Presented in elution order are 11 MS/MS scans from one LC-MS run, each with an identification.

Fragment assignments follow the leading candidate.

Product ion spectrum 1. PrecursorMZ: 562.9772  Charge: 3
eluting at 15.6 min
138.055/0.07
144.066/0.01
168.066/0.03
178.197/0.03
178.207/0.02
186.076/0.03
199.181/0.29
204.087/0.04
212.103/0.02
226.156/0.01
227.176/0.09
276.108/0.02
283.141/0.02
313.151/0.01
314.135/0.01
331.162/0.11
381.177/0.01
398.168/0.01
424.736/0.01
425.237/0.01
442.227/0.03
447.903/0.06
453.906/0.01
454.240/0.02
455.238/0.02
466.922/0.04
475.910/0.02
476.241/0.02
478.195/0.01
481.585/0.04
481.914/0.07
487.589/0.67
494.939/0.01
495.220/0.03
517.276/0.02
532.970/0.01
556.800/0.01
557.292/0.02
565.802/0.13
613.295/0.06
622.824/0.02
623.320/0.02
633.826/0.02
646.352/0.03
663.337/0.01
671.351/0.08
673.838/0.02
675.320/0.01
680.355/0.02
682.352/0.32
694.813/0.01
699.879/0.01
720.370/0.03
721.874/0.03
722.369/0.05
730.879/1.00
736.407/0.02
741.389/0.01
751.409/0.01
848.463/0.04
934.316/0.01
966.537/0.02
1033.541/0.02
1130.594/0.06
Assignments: y3 +PNT at 331.16; y6 +PGQ at 613.30; y7 +K at 741.39; y9 +PK at 966.54; y12^2 +GEN at 633.83; y13^2 +P at 682.35; y13^3 at 455.24; y14^2 +P at 730.88; y14^3 at 487.59; b2 +II at 227.18; y3-H2O at 313.15; y3-NH3 at 314.14; y13-NH3^2 at 673.84; y14-H2O^2 at 721.87; y14-NH3^2 at 722.37; a2 at 199.18; internal-NP at 212.10; internal-PK at 226.16; internal-PGQ at 283.14; internal-PPGE at 381.18; internal-PGEN at 398.17; internal-PPGEN at 495.22; internal-PGENPK at 623.32
Best match: IIPPGENPKKPGQPNT, 0.90
Calculated monoisotopic mass: 1685.9101 Da
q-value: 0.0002
Measured neutral mass: 1685.910 Da

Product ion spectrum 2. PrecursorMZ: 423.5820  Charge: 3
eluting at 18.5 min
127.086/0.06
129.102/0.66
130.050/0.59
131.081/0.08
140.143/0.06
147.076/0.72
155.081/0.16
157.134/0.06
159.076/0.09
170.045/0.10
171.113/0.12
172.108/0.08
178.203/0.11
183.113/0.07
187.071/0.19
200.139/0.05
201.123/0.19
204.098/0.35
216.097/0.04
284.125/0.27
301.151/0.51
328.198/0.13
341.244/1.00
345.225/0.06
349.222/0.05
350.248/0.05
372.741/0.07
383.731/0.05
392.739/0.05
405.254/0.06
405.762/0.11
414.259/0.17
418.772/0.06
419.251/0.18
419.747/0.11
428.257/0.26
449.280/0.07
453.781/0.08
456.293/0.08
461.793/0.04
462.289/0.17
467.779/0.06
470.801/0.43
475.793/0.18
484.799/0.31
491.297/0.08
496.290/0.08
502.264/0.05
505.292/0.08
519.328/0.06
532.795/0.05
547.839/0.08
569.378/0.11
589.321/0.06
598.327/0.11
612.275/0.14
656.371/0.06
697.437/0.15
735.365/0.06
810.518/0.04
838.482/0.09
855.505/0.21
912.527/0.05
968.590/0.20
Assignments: y1 +Q at 147.08; y2 +G at 204.10; y3 +P at 301.15; b2 +KA at 200.14; b4 +GA at 328.20; b5 +K at 456.29; b6 +I at 569.38; b7 +Q at 697.44; b7^2 at 349.22; b8^2 +S at 392.74; b9 +A at 855.51; b9^2 at 428.26; b10 +L at 968.59; b10^2 at 484.80; y1-NH3 at 130.05; y2-NH3 at 187.07; y3-NH3 at 284.13; b2-NH3 at 183.11; b8-H2O^2 at 383.73; b9-NH3 at 838.48; b9-H2O^2 at 419.25; b9-NH3^2 at 419.75; b10-H2O^2 at 475.79; internal-PG-CO at 127.09; internal-SA-CO at 131.08; internal-PG at 155.08; internal-SA at 159.08; internal-QS at 216.10
Best match: KAGAKIQSALPGQ, 0.99
Calculated monoisotopic mass: 1267.7248 Da
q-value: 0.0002
Measured neutral mass: 1267.724 Da

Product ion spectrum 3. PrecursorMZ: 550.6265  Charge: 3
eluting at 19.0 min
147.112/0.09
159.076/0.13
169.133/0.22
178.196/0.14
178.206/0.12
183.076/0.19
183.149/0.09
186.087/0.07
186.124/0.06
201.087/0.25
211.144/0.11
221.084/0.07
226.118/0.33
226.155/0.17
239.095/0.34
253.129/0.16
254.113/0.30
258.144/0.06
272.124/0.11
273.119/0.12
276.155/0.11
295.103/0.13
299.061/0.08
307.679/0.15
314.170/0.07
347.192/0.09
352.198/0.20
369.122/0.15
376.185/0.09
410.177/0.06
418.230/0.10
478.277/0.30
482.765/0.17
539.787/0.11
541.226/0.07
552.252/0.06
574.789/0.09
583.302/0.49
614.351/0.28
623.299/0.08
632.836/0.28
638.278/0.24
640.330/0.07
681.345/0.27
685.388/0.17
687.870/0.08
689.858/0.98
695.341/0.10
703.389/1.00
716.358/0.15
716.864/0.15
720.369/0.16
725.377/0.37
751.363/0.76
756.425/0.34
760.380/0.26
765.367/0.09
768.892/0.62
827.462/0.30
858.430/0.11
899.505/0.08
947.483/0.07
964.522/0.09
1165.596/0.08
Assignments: y2 +PH at 253.13; y4 +PK at 478.28; y6 +PQ at 703.39; y6^2 at 352.20; y8 +PV at 899.51; y13^2 at 720.37; y14^2 +P at 768.89; b2 +IP at 211.14; b6 at 623.30; b7 +Q at 751.36; b9 +PV at 947.48; y14-NH3^2 at 760.38; a2 at 183.15; internal-PEEGQ at 541.23; internal-PPEEGQ at 638.28
Best match: IPPEEGQPVPQPKPH, 0.99
Calculated monoisotopic mass: 1648.8573 Da
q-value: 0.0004
Measured neutral mass: 1648.858 Da

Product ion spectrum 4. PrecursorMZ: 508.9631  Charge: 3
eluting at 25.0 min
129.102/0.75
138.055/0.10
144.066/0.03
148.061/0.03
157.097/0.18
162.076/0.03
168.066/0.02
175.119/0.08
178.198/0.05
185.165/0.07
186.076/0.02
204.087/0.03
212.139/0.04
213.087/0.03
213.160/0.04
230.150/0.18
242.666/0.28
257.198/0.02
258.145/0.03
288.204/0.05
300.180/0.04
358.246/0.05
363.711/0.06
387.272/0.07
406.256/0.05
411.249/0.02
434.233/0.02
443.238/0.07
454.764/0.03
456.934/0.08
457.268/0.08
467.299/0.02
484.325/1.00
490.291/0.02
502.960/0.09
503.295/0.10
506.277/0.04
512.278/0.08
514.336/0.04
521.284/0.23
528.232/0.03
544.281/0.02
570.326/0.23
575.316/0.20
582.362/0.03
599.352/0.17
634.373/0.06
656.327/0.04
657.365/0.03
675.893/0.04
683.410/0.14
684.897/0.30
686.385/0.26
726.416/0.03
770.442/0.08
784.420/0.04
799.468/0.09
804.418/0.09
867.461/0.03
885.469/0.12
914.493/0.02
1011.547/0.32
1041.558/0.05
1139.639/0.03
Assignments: y1 +R at 175.12; y2 +L at 288.20; y3 +V at 387.27; y4 +P at 484.33; y4^2 at 242.67; y5 +D at 599.35; y5^2 at 300.18; y6 +S at 686.39; y7 +L at 799.47; y8 +D at 914.49; y9 +P at 1011.55; y9^2 at 506.28; y10 +K at 1139.64; y10^2 at 570.33; y11^2 +K at 634.37; y12^2 +T at 684.90; y12^3 at 456.93; b2 +GV at 157.10; b3 +T at 258.15; b5 +KK at 514.34; b7 +PD at 726.42; b7^2 at 363.71; b10 +LSD at 1041.56; b10^2 at 521.28; b13^2 +PVL at 675.89; y4-NH3 at 467.30; b8-H2O^2 at 411.25; b9-H2O^2 at 454.76; b10-H2O^2 at 512.28; a2 at 129.10; a3 at 230.15; precursor-H2O^3 at 502.96; internal-VL-CO at 185.17; internal-PD at 213.09; internal-VL at 213.16; internal-KK at 257.20; internal-TKK at 358.25; internal-PDLSD at 528.23; y12^3 iso1 at 457.27; precursor-H2O^3 iso1 at 503.30
Best match: GVTKKPDLSDPVLR, 0.99
Calculated monoisotopic mass: 1523.8671 Da
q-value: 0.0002
Measured neutral mass: 1523.867 Da

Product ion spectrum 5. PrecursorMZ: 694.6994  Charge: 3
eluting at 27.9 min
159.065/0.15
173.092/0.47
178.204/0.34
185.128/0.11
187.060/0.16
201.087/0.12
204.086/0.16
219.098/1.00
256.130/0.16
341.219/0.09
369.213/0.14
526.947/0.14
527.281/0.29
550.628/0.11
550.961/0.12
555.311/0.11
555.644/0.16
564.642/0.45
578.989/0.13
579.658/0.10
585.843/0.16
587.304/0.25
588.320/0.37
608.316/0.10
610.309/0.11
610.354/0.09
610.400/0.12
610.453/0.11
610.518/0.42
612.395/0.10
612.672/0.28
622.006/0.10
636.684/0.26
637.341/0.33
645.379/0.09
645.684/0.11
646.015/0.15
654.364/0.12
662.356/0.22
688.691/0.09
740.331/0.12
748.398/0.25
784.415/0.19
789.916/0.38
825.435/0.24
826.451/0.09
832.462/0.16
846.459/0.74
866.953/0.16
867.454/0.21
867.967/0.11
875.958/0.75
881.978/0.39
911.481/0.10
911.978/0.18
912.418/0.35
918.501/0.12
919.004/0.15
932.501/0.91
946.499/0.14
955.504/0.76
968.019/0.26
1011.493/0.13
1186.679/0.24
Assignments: y2 +AE at 219.10; y6 at 587.30; y11^2 at 585.84; y17^2 at 955.50; y17^3 at 637.34; b2 +AT at 173.09; b8 at 912.42; b9 +V at 1011.49; b13^2 at 748.40; b16^2 +PSA at 875.96; b17^2 +I at 932.50; b18^2 +A at 968.02; y2-H2O at 201.09; y17-H2O^2 at 946.50; b16-H2O^2 at 866.95; b16-NH3^2 at 867.45; precursor-H2O^3 at 688.69; internal-PSA at 256.13; internal-IPSA at 369.21; internal-PQNRED at 740.33
Best match: ATPQNREDVKDKIPSAIAE, 0.90
Calculated monoisotopic mass: 2081.0753 Da
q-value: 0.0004
Measured neutral mass: 2081.076 Da

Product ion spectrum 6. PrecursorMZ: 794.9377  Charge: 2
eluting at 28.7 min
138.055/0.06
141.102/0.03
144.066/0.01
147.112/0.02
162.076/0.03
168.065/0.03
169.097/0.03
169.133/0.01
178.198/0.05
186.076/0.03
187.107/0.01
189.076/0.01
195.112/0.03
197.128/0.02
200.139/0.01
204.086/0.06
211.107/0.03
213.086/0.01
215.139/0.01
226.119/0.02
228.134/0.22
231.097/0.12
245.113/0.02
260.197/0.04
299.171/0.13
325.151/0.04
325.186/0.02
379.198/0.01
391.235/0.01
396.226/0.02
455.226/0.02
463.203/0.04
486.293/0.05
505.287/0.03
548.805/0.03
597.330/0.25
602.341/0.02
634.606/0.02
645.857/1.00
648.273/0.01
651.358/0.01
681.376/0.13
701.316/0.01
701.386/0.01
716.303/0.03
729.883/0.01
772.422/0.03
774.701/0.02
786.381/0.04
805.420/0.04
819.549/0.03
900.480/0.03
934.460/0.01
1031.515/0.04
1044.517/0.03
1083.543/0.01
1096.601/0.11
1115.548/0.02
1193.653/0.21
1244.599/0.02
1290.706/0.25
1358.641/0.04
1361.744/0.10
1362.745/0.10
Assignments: y1 +K at 147.11; y2 +I at 260.20; y4 +PE at 486.29; y6 +SQ at 701.39; y7 +A at 772.42; y8 +Q at 900.48; y10 +PV at 1096.60; y10^2 at 548.81; y11 +P at 1193.65; y11^2 at 597.33; y12 +P at 1290.71; y12^2 at 645.86; y13 +A at 1361.74; y13^2 at 681.38; b2 +VQ at 228.13; b3 +A at 299.17; b4 +P at 396.23; b2-NH3 at 211.11; b4-NH3 at 379.20; a2 at 200.14; internal-AP-CO at 141.10; internal-AP at 169.10; internal-PV-CO at 169.13; internal-PP at 195.11; internal-PV at 197.13; internal-QP at 226.12; internal-PVQ at 325.19; internal-PPPV at 391.24; y13 iso1 at 1362.75
Best match: VQAPPPVQASQPEIK, 0.99
Calculated monoisotopic mass: 1587.8621 Da
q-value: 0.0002
Measured neutral mass: 1587.861 Da

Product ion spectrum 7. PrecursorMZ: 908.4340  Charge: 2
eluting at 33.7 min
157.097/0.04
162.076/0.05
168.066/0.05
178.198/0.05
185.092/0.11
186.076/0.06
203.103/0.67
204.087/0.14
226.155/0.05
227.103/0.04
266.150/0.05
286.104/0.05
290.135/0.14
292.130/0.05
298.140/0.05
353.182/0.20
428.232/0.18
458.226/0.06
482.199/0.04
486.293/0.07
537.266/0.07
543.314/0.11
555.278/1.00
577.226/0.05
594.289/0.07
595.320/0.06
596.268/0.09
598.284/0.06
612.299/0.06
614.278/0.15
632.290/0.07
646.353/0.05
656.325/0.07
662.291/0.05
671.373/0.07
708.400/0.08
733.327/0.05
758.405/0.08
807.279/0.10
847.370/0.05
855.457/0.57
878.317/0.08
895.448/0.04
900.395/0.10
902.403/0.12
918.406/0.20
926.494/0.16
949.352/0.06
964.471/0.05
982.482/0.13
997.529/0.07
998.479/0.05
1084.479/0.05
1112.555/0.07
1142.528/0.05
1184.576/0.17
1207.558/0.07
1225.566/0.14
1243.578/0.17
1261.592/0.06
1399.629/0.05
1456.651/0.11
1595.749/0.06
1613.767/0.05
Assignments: y2 +PS at 203.10; y3 +S at 290.14; y5 +PA at 458.23; y6 +P at 555.28; y7 +T at 656.33; y13 at 1184.58; b7 at 632.29; b14 at 1261.59; b18 at 1613.77; y2-H2O at 185.09; y6-H2O at 537.27; y10-H2O at 895.45; y11-H2O at 982.48; b3-H2O at 286.10; b7-H2O at 614.28; b11-H2O at 998.48; b13-H2O at 1142.53; b14-H2O at 1243.58; b18-H2O at 1595.75; internal-PPA at 266.15; internal-PPAS at 353.18
Best match: TDSVAGTPSSLGSTPPASPS, 0.90
Calculated monoisotopic mass: 1814.8534 Da
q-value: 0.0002
Measured neutral mass: 1814.853 Da

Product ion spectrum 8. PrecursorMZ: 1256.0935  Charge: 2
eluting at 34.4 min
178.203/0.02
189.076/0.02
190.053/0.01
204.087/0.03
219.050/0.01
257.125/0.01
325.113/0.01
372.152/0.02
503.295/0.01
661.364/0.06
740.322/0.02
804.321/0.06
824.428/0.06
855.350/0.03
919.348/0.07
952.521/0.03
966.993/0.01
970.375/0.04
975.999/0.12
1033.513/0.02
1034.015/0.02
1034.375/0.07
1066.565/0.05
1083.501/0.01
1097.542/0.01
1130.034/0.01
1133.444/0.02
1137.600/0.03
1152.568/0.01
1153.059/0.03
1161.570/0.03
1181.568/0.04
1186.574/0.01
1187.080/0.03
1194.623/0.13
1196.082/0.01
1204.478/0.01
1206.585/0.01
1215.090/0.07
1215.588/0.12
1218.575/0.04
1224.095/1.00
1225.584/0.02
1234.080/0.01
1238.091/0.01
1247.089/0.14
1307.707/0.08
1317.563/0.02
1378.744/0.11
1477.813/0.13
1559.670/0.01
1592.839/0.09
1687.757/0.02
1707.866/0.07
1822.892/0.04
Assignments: y5 at 503.30; y7 +GT at 661.36; y8 +Y at 824.43; y9 +K at 952.52; y10 +N at 1066.57; y11 +A at 1137.60; y12 +G at 1194.62; y13 +L at 1307.71; y14 +A at 1378.74; y15 +V at 1477.81; y16 +D at 1592.84; y17 +D at 1707.87; y18 +D at 1822.89; y19^2 +K at 976.00; y20^2 +D at 1033.51; y21^2 +Q at 1097.54; y22^2 +Q at 1161.57; b1 +(+42.01)-M(+15.99) at 190.05; b6 at 804.32; b7 +D at 919.35; b8 +D at 1034.38; b9 +V at 1133.44; b10 +A at 1204.48; b11 +L at 1317.56; b14 +GAN at 1559.67; b15 +K at 1687.76; b22^2 at 1218.58; y19-H2O^2 at 966.99; y22-H2O^2 at 1152.57; y22-NH3^2 at 1153.06; b6-CH4SO at 740.32; b7-CH4SO at 855.35; b8-CH4SO at 970.38; precursor-CH4SO^2 at 1224.10; precursor-H2O^2 at 1247.09; internal-QQ at 257.13; internal-QQD at 372.15; y20^2 iso1 at 1034.02
Best match: (+42.01)-M(+15.99)QQDKDDDVALGANKYGTRSALG, 0.99
Calculated monoisotopic mass: 2510.1707 Da
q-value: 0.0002
Measured neutral mass: 2510.172 Da

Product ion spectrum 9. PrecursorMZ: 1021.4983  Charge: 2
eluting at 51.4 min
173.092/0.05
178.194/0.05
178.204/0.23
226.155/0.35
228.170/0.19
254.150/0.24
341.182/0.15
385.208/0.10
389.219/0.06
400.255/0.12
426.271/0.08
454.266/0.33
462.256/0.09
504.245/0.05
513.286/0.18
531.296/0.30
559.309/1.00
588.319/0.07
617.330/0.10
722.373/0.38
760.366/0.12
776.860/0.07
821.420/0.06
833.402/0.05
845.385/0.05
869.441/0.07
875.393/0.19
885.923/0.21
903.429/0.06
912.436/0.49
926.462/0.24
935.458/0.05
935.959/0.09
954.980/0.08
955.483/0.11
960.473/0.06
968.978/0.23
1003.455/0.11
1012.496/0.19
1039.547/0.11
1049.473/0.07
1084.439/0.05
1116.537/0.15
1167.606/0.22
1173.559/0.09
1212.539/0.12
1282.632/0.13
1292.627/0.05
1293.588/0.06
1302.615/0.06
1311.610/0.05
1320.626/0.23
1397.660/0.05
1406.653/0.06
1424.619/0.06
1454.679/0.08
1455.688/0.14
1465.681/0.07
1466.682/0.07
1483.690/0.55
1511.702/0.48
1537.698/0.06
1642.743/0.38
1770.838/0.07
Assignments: y4 at 462.26; y5 +P at 559.31; y6 +Y at 722.37; y7 +F at 869.44; y8 +G at 926.46; y9 +L at 1039.55; y11 +GA at 1167.61; y12 +D at 1282.63; y13 +D at 1397.66; y14 +G at 1454.68; y15 +G at 1511.70; y16 +M at 1642.74; y17 +K at 1770.84; y17^2 at 885.92; y18^2 +V at 935.46; b2 +AT at 173.09; b4 +VK at 400.26; b5 +M at 531.30; b6 +G at 588.32; b8 +GD at 760.37; b9 +D at 875.39; b11 +GA at 1003.46; b12 +L at 1116.54; b13 +G at 1173.56; b14 +F at 1320.63; b15 +Y at 1483.69; b18^2 +PKD at 912.44; b19^2 +I at 968.98; b3-H2O at 254.15; b5-H2O at 513.29; b14-H2O at 1302.62; b15-H2O at 1465.68; b18-H2O^2 at 903.43; b19-NH3^2 at 960.47; a14 at 1292.63; a15 at 1455.69; precursor-H2O^2 at 1012.50; internal-PK at 226.16; internal-VK at 228.17; internal-PKD at 341.18; internal-YPK at 389.22; internal-PKDI at 454.27; internal-YPKD at 504.25; y18^2 iso1 at 935.96; b15-H2O iso1 at 1466.68
Best match: ATVKMGGDDGALGFYPKDIS, 0.99
Calculated monoisotopic mass: 2040.9826 Da
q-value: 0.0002
Measured neutral mass: 2040.982 Da

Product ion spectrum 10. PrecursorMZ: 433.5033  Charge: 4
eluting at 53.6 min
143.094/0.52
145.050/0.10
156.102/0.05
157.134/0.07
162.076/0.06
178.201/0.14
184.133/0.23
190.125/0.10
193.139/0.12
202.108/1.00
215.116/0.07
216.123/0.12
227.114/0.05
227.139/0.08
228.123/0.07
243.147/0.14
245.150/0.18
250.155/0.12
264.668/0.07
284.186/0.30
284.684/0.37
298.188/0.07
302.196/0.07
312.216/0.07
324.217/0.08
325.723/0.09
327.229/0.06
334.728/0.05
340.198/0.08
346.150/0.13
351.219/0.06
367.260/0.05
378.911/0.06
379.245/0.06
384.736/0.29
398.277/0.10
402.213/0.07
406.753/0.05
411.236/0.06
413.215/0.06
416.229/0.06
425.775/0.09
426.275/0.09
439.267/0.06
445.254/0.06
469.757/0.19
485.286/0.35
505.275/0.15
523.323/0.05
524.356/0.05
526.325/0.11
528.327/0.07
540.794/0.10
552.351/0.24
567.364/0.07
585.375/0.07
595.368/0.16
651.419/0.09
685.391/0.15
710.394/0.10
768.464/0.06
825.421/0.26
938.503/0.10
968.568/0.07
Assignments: y2 +HA at 227.11; y3 +I at 340.20; y5 +VR at 595.37; y5^2 at 298.19; y6 +D at 710.39; y7 +D at 825.42; y7^2 at 413.22; y8 +L at 938.50; y8^2 at 469.76; y9^2 +A at 505.28; y10^2 +A at 540.79; b4 at 398.28; b6 +PG at 552.35; b7 +V at 651.42; a6 at 524.36
Best match: GKVLPGVAALDDVRIHA, 0.99
Calculated monoisotopic mass: 1729.9839 Da
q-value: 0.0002
Measured neutral mass: 1729.984 Da

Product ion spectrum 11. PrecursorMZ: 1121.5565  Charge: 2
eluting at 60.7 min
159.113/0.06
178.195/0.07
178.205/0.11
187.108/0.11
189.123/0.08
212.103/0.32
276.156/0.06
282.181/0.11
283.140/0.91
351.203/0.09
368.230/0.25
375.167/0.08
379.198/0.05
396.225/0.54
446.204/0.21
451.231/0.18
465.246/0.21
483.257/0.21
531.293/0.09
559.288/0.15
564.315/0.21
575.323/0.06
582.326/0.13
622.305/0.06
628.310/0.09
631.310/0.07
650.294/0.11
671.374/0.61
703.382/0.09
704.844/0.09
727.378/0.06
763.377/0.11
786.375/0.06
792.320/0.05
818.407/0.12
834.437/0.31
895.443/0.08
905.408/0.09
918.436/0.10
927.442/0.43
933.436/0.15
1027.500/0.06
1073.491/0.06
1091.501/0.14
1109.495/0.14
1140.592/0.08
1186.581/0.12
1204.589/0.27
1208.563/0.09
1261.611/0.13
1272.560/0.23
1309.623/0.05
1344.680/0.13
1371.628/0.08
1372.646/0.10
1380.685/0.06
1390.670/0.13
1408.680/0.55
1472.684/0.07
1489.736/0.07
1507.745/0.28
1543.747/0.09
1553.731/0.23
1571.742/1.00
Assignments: y2 +VA at 189.12; y3 +S at 276.16; y7 at 671.37; y8 +Y at 834.44; b5 at 575.32; b7 +GA at 703.38; b8 +D at 818.41; b9 +D at 933.44; b11 +GT at 1091.50; b12 +L at 1204.59; b13 +G at 1261.61; b13^2 at 631.31; b14 +F at 1408.68; b14^2 at 704.84; b15 +Y at 1571.74; b15^2 at 786.38; b18^2 +PNA at 927.44; b20^2 +IS at 1027.50; b3-H2O at 282.18; b11-H2O at 1073.49; b12-CH4SO at 1140.59; b12-H2O at 1186.58; b13-H2O^2 at 622.31; b14-CH4SO at 1344.68; b14-H2O at 1390.67; b15-CH4SO at 1507.75; b15-H2O at 1553.73; b18-H2O^2 at 918.44; a14 at 1380.69; a15 at 1543.75; internal-SV-CO at 159.11; internal-SV at 187.11; internal-PN at 212.10; internal-PNA at 283.14; internal-YPN at 375.17; internal-PNAI at 396.23; internal-YPNA at 446.20; internal-PNAIS at 483.26; internal-PNAISV at 582.33
Best match: VTVKM(+15.99)GADDGTLGFYPNAISVA, 0.99
Calculated monoisotopic mass: 2241.0987 Da
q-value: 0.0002
Measured neutral mass: 2241.098 Da

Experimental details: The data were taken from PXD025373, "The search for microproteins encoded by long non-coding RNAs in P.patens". organism=Physcomitrium patens. Peptidomic mass spectrometry of the moss Physcomitrella patens was used to validate translation of small open reading frames predicted in long non-coding RNAs. Recorded for this sample: material: gametophore; extract: endogenous peptides. The experiment did not involve protease digestion of the sample. Recorded with HCD fragmentation (instrument: Q Exactive HF).